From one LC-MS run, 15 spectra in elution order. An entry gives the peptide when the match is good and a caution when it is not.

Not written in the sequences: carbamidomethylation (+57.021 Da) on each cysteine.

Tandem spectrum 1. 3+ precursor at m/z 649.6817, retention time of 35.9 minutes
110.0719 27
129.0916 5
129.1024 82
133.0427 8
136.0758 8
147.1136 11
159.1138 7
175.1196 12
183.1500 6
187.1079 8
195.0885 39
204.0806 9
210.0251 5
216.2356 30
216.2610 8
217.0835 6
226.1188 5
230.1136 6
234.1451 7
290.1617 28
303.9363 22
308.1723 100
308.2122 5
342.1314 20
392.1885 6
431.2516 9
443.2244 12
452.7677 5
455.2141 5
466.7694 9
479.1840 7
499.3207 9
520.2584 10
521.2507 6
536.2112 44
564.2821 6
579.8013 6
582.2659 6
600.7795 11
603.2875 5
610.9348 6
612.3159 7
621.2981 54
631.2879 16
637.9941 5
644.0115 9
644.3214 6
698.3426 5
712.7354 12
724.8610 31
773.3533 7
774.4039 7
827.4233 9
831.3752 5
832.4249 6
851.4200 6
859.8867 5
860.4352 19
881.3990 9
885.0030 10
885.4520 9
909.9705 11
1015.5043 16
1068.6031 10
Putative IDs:
- KVATVPQHATSGPGPADVSK (0.99)
Modifications: none
Elemental formula: C84H139N25O28
Precursor error: +0.6 ppm
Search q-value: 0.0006
Protein's organism: Mus musculus
Measured neutral mass: 1946.023 Da
Stretches of unproven order: A3-T4, P6-H8, T10-S11, G12-V18
Fragment annotation:
110.0719 imm. H
129.1024 y1-H2O+
147.1136 y1+
226.1188 int(GPA)
234.1451 y2+
431.2516 b8++
466.7694 b9++
499.3207 b5+
644.0115 prec-NH3+++
724.8610 y15++
774.4039 y16++
827.4233 y9+
851.4200 y18-H2O++
860.4352 y18++
909.9705 y19++
1015.5043 y11+

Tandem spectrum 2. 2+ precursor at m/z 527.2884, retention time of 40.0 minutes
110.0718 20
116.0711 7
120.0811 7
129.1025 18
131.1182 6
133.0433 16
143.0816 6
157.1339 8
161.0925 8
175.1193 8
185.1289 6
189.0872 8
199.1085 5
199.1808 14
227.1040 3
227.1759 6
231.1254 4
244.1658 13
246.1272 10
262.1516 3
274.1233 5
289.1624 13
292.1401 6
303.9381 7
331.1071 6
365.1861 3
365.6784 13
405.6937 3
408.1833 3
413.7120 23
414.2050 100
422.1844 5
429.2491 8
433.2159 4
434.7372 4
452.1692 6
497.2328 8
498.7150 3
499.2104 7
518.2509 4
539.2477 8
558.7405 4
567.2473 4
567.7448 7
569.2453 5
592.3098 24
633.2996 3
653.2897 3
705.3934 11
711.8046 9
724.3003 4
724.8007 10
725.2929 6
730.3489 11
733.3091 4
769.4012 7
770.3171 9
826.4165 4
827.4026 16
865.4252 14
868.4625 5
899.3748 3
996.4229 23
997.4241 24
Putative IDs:
- LLPPTQN[Deamidated]NR (0.90)
- LLPPTQ[Deamidated]NNR (0.05)
The peaks do not settle the modification site.
Modifications: deamidation on N7
Elemental formula: C45H76N14O15
Precursor error: +0.7 ppm
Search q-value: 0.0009
Protein's organism: Mus musculus
Measured neutral mass: 1052.562 Da
Stretches of unproven order: T5-N7
Fragment annotation, taking the likeliest candidate:
175.1193 y1+
199.1808 a2+
227.1759 b2+
289.1624 y2+
365.6784 y6++
405.6937 y7-NH3++
414.2050 y7++
539.2477 int(PPTQN[Deamidated])
633.2996 y5+
653.2897 int(PPTQN[Deamidated]N)
730.3489 y6+
827.4026 y7+

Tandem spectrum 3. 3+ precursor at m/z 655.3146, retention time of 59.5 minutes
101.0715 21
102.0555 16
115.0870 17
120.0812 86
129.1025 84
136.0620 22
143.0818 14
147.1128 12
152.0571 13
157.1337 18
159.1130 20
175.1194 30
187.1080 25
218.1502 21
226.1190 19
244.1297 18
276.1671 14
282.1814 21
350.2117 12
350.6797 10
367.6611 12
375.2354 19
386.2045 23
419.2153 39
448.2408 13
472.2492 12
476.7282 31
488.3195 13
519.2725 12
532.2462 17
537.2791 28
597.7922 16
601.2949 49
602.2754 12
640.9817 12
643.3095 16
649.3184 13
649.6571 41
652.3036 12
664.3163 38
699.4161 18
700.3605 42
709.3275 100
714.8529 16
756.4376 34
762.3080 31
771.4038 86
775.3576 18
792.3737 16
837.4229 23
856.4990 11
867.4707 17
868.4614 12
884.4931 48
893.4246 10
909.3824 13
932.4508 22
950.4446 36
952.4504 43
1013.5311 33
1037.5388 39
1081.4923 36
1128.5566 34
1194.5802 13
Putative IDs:
- AADKDTCFSTE[Dehydrated]GPNLVTR (0.45)
- AADKDTCFST[Dehydrated]EGPNLVTR (0.25)
- AADKDTCFS[Dehydrated]TEGPNLVTR (0.20)
The peaks do not settle the modification site.
Protein's organism: Mus musculus
Measured neutral mass: 1962.922 Da
Fragment annotation, taking the likeliest candidate:
115.0870 a2+
120.0812 imm. F
143.0818 b2+
175.1194 y1+
276.1671 y2+
350.2117 y6++
375.2354 y3+
386.2045 b4+
488.3195 y4+
519.2725 y10-H2O++
602.2754 b6+
699.4161 y6+
756.4376 y7+
762.3080 b7+
867.4707 y8+
909.3824 b8+
1037.5388 y10-H2O+

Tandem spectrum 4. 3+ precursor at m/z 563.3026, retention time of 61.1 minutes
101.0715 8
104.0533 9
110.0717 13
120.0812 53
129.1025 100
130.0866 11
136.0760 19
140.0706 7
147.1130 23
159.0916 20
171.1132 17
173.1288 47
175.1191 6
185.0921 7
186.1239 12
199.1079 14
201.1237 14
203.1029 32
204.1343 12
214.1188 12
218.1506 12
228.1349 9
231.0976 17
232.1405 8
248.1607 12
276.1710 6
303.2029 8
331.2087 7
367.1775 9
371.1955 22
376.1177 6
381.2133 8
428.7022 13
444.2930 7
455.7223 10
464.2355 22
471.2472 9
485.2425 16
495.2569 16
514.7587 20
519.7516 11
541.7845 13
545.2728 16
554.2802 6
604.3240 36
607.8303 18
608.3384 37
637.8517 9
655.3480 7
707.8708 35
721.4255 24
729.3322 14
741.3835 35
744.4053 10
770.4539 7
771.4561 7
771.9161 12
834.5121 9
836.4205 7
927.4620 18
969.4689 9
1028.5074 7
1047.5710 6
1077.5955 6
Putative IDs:
- TVN[Deamidated]VVQFEPNKGAVGK (0.40)
- TVNVVQ[Deamidated]FEPNKGAVGK (0.35)
- other (0.25)
The peaks do not settle the modification site.
Measured neutral mass: 1686.886 Da
Fragment annotation, taking the likeliest candidate:
101.0715 imm. Q
120.0812 imm. F
129.1025 y1-H2O+
130.0866 y1-NH3+
147.1130 y1+
173.1288 a2+
186.1239 y2-H2O+
201.1237 b2+
204.1343 y2+
303.2029 y3+
770.4539 y8+

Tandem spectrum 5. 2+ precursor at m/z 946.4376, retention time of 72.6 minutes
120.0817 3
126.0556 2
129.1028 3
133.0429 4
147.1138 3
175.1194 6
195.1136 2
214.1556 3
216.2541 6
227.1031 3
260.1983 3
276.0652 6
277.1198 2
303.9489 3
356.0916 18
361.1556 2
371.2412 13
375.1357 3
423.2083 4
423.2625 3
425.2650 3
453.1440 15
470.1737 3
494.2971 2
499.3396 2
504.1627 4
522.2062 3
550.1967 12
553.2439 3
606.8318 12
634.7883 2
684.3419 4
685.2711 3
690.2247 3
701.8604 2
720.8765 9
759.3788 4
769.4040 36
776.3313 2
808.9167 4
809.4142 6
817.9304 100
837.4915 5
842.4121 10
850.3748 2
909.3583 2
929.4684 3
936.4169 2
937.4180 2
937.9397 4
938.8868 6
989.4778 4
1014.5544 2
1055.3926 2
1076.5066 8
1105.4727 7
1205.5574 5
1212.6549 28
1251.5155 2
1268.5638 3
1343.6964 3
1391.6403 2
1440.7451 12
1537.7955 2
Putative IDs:
- CDVN[Deamidated]GQNEHPVFAYLK (0.85)
- other (0.15)
Modifications: deamidation on N4
Elemental formula: C83H122N22O27S
Precursor error: +1.9 ppm
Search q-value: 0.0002
Protein's organism: Mus musculus
Measured neutral mass: 1890.861 Da
Stretches of unproven order: C1-D2, G5-H9, P10-V11
Fragment annotation:
120.0817 imm. F
129.1028 y1-H2O+
133.0429 a1+
147.1138 y1+
260.1983 y2+
276.0652 b2+
375.1357 b3+
423.2625 y3+
494.2971 y4+
701.8604 y12++
759.3788 y13++
808.9167 y14++
809.4142 y14++ isotope
837.4915 y7+
1055.3926 b9+
1251.5155 b11+

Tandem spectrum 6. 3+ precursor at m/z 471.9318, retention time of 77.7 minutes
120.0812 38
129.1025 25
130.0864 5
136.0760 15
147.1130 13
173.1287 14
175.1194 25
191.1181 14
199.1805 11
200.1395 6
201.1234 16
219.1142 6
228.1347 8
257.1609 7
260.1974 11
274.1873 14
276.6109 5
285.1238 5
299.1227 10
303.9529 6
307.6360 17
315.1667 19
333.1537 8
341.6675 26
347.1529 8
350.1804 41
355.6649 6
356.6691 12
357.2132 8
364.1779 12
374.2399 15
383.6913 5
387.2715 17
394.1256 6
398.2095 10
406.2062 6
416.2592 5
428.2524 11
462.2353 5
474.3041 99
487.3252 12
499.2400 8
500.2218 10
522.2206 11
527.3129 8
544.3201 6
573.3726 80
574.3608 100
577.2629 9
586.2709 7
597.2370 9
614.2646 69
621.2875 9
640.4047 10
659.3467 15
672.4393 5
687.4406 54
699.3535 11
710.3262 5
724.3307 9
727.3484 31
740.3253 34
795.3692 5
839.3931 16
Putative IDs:
- DNRNNLLSLNLK (0.99)
Modifications: none
Elemental formula: C59H104N20O20
Precursor error: -0.0 ppm
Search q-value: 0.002
Protein's organism: Mus musculus
Measured neutral mass: 1412.774 Da
Stretches of unproven order: D1-N4
Fragment annotation:
129.1025 y1-H2O+
130.0864 y1-NH3+
147.1130 y1+
260.1974 y2+
299.1227 b5-NH3++
307.6360 b5++
315.1667 int(SLN)
355.6649 b6-NH3++
357.2132 y3-NH3+
364.1779 b6++
374.2399 y3+
428.2524 int(NLLS)
487.3252 y4+
499.2400 int(NRNN)
500.2218 b4+
574.3608 y5+
586.2709 a5+
597.2370 b5-NH3+
614.2646 b5+
687.4406 y6+
699.3535 a6+
710.3262 b6-NH3+
727.3484 b6+

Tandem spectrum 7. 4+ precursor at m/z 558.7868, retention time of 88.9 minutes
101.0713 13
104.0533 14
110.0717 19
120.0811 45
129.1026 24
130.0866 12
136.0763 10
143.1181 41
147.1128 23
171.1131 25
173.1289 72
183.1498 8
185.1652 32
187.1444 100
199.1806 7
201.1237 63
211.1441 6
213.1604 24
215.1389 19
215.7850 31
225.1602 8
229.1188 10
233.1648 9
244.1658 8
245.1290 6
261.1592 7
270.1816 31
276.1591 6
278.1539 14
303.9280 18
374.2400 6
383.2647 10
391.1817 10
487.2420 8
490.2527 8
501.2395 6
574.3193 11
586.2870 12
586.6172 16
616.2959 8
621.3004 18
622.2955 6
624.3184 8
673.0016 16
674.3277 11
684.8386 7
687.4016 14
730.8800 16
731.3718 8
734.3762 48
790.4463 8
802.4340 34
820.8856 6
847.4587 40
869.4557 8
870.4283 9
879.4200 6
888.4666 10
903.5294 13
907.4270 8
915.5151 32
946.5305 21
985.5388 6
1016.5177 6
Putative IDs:
- TLFLHNHQSHFTFPFVMK at M+1 (0.80)
- other (0.20)
Measured neutral mass: 2231.118 Da (M+1 peak)
Fragment annotation:
101.0713 imm. Q
104.0533 imm. M
110.0717 imm. H
120.0811 imm. F
129.1026 y1-H2O+
130.0866 y1-NH3+
147.1128 y1+
187.1444 a2+
215.1389 b2+
278.1539 y2+
586.2870 y14+++
586.6172 y14+++ isotope
673.0016 y16+++
684.8386 y11++
869.4557 y7+
1016.5177 y8+

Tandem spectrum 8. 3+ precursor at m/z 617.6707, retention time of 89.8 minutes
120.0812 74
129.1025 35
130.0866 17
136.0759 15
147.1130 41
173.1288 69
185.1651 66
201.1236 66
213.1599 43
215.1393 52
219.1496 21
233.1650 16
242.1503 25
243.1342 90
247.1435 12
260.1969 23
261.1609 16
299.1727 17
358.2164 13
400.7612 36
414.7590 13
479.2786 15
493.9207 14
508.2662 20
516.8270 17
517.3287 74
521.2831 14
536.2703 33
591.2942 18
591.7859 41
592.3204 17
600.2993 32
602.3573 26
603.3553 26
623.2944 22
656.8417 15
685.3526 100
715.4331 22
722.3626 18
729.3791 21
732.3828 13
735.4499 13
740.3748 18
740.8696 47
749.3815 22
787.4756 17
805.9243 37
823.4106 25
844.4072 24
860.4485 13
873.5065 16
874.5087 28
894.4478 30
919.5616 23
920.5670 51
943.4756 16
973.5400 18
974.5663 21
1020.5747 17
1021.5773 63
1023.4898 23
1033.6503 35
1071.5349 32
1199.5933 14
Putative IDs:
- RLKPGYLEATVDWFR (0.98)
Modifications: none
Elemental formula: C87H131N23O22
Precursor error: +3.4 ppm
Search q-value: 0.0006
Protein's organism: Mus musculus
Measured neutral mass: 1849.990 Da
Stretches of unproven order: R1-Y6, W13-R15
Fragment annotation:
120.0812 imm. F
136.0759 imm. Y
358.2164 b6++
414.7590 b7++
479.2786 b8++
508.2662 y3+
623.2944 y4+
722.3626 y5+
823.4106 y6+
894.4478 y7+
1023.4898 y8+

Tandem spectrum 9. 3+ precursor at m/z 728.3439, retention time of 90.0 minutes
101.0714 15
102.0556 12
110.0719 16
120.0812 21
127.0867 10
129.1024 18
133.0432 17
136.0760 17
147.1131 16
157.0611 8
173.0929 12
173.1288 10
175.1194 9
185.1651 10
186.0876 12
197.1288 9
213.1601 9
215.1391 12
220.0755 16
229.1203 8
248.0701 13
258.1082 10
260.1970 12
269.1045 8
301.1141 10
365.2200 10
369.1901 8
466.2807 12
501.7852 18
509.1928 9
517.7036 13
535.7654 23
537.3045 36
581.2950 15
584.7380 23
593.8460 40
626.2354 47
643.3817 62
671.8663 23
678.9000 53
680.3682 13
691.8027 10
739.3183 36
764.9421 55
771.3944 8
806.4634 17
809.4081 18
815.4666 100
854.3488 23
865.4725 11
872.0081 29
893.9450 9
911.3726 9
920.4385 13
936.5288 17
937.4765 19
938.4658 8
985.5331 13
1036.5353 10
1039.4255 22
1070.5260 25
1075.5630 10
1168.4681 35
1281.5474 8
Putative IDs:
- CSYDEHAK[Carbamyl]LVQEVTDFAK (0.85)
- other (0.15)
Modifications: carbamylation on K8
Elemental formula: C94H143N25O33S
Precursor error: +4.5 ppm
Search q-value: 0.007
Protein's organism: Mus musculus
Measured neutral mass: 2182.010 Da
Stretches of unproven order: C1-S2, Y3-K8, T14-D15, F16-A17
Fragment annotation:
101.0714 imm. Q
102.0556 imm. E
110.0719 imm. H
120.0812 imm. F
129.1024 y1-H2O+
133.0432 a1+
136.0760 imm. Y
147.1131 y1+
220.0755 a2+
248.0701 b2+
365.2200 y3+
509.1928 b8-NH3++
517.7036 b8++
581.2950 y5+
680.3682 y6+
809.4081 y7+
920.4385 y8-NH3+
937.4765 y8+
1036.5353 y9+

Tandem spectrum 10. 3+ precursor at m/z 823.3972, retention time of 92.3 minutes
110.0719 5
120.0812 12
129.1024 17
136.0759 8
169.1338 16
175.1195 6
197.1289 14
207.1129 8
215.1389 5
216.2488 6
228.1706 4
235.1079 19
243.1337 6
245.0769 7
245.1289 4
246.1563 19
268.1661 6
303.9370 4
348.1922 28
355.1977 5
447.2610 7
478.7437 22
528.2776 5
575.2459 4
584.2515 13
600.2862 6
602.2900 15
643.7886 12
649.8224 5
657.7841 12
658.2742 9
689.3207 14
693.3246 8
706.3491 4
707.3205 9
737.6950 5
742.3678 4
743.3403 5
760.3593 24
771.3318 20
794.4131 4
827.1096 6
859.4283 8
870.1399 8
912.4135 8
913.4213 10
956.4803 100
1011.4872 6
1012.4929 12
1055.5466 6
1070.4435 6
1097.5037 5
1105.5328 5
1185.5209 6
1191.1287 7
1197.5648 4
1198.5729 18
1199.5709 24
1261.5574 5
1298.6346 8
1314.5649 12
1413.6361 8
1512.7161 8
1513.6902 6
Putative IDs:
- FN[Deamidated]EEHIPDSPFVVPVASPSGDAR (0.95)
Modifications: deamidation on N2
Elemental formula: C110H162N28O37
Precursor error: +1.7 ppm
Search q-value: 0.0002
Protein's organism: Mus musculus
Measured neutral mass: 2467.170 Da
Stretches of unproven order: F1-I6, P7-S9, P18-D21
Fragment annotation:
110.0719 imm. H
120.0812 imm. F
169.1338 int(VP-CO)
175.1195 y1+
197.1289 int(VP)
235.1079 a2+
245.0769 int(N[Deamidated]E)
245.1289 int(PF)
246.1563 y2+
268.1661 int(PVA)
355.1977 int(PVAS)
478.7437 y10++
528.2776 y11++
575.2459 b10-H2O++
584.2515 b10++
602.2900 y6+
657.7841 b11++
689.3207 y7+
707.3205 b12++
743.3403 a6+
760.3593 y8+
771.3318 b6+
859.4283 y9+
956.4803 y10+
1055.5466 y11+
1070.4435 b9+
1314.5649 b11+
1413.6361 b12+

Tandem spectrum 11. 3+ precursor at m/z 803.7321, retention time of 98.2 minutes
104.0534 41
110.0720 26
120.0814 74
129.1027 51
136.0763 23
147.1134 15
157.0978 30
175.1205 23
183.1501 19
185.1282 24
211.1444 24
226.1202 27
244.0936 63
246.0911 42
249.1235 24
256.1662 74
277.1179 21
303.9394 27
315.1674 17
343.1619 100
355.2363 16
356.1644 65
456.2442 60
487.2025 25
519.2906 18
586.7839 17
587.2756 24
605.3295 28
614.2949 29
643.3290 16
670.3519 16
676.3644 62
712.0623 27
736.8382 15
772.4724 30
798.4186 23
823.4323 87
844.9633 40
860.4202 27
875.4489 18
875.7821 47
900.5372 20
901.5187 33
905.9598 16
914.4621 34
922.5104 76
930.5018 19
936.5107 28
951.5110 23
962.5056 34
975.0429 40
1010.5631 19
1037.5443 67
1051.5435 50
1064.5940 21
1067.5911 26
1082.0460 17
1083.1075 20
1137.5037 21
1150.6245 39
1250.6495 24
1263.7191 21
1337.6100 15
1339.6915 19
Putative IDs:
- MNPTKQETQDALDIFASETLR at M+1 (0.90)
Modifications: none
Elemental formula: C102H166N28O37S
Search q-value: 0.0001
Protein's organism: Mus musculus
Measured neutral mass: 2408.174 Da (M+1 peak)
Stretches of unproven order: M1-N2, P3-D10, A11-L12, S17-L20
Fragment annotation:
104.0534 imm. M
120.0814 imm. F
175.1205 y1+
246.0911 b2+
587.2756 b10++
605.3295 y5+
676.3644 y6+
736.8382 b13++
823.4323 y7+
936.5107 y8+
1051.5435 y9+
1082.0460 y19++

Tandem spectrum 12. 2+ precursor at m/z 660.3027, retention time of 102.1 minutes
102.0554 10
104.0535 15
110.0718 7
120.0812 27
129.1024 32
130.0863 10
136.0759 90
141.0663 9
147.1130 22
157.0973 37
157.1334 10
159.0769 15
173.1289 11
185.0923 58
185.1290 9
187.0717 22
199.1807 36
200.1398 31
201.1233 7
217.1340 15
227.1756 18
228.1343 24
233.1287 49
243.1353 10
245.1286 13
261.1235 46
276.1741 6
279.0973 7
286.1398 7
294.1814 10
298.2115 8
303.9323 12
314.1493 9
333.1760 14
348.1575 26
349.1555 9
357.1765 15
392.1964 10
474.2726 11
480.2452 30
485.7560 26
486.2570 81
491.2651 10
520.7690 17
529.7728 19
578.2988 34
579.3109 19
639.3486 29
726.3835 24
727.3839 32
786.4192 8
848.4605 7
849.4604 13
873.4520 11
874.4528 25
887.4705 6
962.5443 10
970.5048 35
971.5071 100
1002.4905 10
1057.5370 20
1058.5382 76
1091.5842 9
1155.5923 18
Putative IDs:
- GEMDTFPTFKF (0.90)
Modifications: none
Elemental formula: C62H86N12O18S
Precursor error: +0.4 ppm
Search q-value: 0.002
Protein's organism: Mus musculus
Measured neutral mass: 1318.591 Da
Stretches of unproven order: G1-E2, P7-F9, K10-F11
Fragment annotation:
102.0554 imm. E
104.0535 imm. M
120.0812 imm. F
159.0769 a2+
187.0717 b2+
294.1814 y2+
639.3486 y5+
786.4192 y6+
887.4705 y7+
1002.4905 y8+

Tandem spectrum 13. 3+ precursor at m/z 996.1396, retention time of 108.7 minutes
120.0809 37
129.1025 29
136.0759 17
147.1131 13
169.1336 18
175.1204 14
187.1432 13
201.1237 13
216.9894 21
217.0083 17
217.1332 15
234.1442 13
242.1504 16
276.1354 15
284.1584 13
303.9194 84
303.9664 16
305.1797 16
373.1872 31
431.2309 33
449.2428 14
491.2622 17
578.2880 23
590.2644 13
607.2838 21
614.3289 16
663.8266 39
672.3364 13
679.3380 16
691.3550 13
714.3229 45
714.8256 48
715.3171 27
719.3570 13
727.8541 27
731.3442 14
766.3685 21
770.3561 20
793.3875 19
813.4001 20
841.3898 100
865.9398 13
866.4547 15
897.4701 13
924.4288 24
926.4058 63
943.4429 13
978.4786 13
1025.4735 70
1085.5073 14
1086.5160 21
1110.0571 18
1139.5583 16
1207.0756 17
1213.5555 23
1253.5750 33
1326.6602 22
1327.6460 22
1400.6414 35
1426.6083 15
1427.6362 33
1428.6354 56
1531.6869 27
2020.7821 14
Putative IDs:
- SRGPNGNSAPFQLQMFDIVCSTSWASK at M+1 (0.99)
Modifications: only the fixed ones
Elemental formula: C129H197N37O41S2
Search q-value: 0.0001
Protein's organism: Mus musculus
Measured neutral mass: 2985.397 Da (M+1 peak)
Stretches of unproven order: S1-S8, P10-F11
Fragment annotation:
120.0809 imm. F
129.1025 y1-H2O+
147.1131 y1+
234.1442 y2+
242.1504 int(QL)
276.1354 b6-H2O++
305.1797 y3+
373.1872 int(PFQ)
491.2622 y4+
578.2880 y5+
607.2838 b12++
614.3289 int(PFQLQ)
663.8266 b13++
679.3380 y6+
719.3570 b14-NH3++
727.8541 b14++
766.3685 y7+
770.3561 b8+
793.3875 b15++
841.3898 b9+
924.4288 b17++
926.4058 y8+
1025.4735 y9+
1085.5073 b11+
1086.5160 b11+ isotope
1213.5555 b12+
1253.5750 y11+
1326.6602 b13+
1400.6414 y12+
1531.6869 y13+

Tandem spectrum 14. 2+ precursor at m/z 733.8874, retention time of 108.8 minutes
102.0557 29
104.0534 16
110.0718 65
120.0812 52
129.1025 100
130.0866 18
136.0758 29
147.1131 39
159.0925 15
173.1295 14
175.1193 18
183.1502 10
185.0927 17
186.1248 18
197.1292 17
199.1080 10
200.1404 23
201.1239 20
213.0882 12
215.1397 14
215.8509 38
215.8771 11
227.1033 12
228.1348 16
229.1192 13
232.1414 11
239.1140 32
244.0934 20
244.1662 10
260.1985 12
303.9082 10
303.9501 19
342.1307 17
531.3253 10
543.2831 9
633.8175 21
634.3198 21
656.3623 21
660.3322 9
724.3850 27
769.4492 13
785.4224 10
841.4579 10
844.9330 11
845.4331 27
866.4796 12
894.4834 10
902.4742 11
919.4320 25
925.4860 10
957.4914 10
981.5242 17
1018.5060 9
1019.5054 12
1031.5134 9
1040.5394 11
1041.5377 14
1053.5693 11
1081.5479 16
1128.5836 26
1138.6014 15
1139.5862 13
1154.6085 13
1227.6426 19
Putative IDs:
- HTVFSIITNFMR at M+1 (0.80)
- other (0.20)
Measured neutral mass: 1465.760 Da (M+1 peak)
Fragment annotation:
104.0534 imm. M
110.0718 imm. H
120.0812 imm. F
175.1193 y1+
239.1140 b2+
724.3850 prec-H2O++
894.4834 y7+
981.5242 y8+
1128.5836 y9+
1227.6426 y10+

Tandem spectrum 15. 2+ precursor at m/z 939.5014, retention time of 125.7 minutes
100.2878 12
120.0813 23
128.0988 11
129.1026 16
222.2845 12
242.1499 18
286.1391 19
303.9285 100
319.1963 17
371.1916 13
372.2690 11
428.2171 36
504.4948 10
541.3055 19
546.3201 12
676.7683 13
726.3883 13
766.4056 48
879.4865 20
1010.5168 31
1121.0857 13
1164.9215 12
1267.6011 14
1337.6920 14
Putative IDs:
- [Carbamyl]-VVGELAQQMIGYNLATK (0.85)
- other (0.15)
Modifications: carbamylation on the N-terminus
Elemental formula: C82H136N22O26S
Precursor error: +8.8 ppm
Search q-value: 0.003
Protein's organism: Mus musculus
Measured neutral mass: 1876.988 Da
Stretches of unproven order: V1-V2, G3-E4, A6-Q8, G11-Y12, N13-L14, A15-K17
Fragment annotation:
129.1026 y1-H2O+
242.1499 b2+
286.1391 int(VGE)
319.1963 y3+
371.1916 int(GELA)
428.2171 b4+
541.3055 b5+
546.3201 y5+
766.4056 y7+
879.4865 y8+
1010.5168 y9+
1337.6920 y12+

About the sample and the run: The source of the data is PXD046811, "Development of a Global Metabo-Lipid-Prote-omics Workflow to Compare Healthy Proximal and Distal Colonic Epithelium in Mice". Source species: Mus musculus. The sample: genotype: wild type; health: healthy. The sample was digested using trypsin. Run on Q Exactive HF-X, fragmented with HCD.